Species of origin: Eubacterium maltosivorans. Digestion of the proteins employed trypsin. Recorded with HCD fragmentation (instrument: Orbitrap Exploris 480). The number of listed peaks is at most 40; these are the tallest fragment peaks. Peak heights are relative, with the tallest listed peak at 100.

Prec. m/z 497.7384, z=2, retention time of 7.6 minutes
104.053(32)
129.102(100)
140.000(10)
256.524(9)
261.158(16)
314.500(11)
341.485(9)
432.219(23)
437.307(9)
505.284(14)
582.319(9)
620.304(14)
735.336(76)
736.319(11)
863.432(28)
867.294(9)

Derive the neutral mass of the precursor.
993.462 Da, which is the difference m/z − 1.00728 multiplied by 2.

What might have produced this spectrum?
MKDDLMNK
How sure: high

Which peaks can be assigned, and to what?
104.053 (imm M), 129.102 (y1-18), 261.158 (y2), 432.219 (y7^2), 505.284 (y4), 620.304 (y5), 735.336 (y6), 863.432 (y7)